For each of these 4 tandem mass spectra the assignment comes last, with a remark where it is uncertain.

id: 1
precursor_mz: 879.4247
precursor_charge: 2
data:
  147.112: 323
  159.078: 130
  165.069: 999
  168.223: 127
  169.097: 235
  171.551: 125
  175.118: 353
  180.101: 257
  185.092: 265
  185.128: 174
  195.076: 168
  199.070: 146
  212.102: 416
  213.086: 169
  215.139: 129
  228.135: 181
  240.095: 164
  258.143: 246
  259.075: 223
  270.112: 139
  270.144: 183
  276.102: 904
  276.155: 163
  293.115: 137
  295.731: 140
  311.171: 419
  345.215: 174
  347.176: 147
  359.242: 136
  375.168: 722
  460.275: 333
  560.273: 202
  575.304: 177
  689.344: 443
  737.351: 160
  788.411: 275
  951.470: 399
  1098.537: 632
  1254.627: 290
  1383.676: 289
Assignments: 147.112: y1, 185.128: internal AL, 212.102: b2-CH4SO, 228.135: internal QV, 258.143: y2-H2O, 259.075: b2-NH3, 276.102: b2, 276.155: y2, 311.171: b3-CH4SO, 347.176: a3, 375.168: b3, 460.275: y4, 575.304: y5, 689.344: y6, 788.411: y7, 951.470: y8, 1098.537: y9, 1254.627: y11, 1383.676: y12
Assignment: M[Oxidation]QVEGVFYVNDALEK (high)

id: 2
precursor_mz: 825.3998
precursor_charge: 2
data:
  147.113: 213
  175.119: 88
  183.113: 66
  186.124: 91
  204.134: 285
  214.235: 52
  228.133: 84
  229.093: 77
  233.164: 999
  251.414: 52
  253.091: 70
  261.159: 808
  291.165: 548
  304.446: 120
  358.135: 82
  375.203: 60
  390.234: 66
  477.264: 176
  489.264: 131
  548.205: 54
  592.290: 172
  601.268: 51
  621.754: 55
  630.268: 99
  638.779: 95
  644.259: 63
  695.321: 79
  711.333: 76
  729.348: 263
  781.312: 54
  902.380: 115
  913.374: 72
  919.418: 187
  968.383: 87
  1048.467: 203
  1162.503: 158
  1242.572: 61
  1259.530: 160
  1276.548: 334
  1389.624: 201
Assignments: 147.113: y1, 186.124: y2-H2O, 204.134: y2, 228.133: internal IN, 229.093: internal NN, 233.164: a2, 253.091: internal HD, 261.159: b2, 291.165: y3, 358.135: internal NNE, 375.203: internal FIN, 390.234: y4, 477.264: y5, 548.205: internal NNEW[Trp->Kynurenin], 592.290: y6, 630.268: y11-NH3^2, 638.779: y11^2, 695.321: y12^2, 711.333: y7-H2O, 729.348: y7, 919.418: y8, 1048.467: y9, 1162.503: y10, 1259.530: y11-NH3, 1276.548: y11, 1389.624: y12
Assignment: IFINNEW[Trp->Kynurenin]HDSVSGK (fairly high)

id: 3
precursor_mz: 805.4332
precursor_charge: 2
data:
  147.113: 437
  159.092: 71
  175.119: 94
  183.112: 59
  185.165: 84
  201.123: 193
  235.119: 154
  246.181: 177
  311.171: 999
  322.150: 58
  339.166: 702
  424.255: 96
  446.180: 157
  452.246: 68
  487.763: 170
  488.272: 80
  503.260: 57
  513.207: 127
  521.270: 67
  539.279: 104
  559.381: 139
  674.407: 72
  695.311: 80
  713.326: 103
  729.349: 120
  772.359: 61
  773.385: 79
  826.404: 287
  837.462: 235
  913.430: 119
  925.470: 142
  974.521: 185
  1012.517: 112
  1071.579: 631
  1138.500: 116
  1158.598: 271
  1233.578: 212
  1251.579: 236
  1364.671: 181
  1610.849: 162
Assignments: 246.181: y2, 311.171: b4, 487.763: y9^2, 521.270: b6-H2O, 539.279: b6, 974.521: y9, 1071.579: y10, 1364.671: b14
Assignment: GPGVDLPSVNLSMPKV (low)

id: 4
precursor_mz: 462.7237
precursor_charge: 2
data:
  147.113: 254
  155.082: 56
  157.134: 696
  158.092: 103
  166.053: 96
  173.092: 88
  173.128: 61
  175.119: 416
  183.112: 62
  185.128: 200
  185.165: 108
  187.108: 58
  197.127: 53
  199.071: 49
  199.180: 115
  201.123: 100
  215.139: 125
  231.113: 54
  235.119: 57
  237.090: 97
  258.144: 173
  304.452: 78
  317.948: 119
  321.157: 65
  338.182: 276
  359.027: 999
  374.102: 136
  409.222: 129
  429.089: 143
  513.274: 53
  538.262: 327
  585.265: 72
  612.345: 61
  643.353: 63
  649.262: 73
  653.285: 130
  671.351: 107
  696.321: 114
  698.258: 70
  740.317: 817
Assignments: 157.134: a2, 158.092: y1-NH3, 173.128: internal LS-CO, 175.119: y1, 183.112: internal LS-H2O, 185.128: b2, 201.123: internal LS, 321.157: y2-NH3, 338.182: y2, 409.222: y3, 538.262: y4, 653.285: y5, 740.317: y6
Assignment: ALSDEAYR (high)

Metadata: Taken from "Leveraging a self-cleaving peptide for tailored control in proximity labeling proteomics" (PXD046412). This one is from Homo sapiens. The sample was digested using trypsin. Instrument | Q Exactive HF. The software merged each recognised isotope cluster into one peak at charge 1.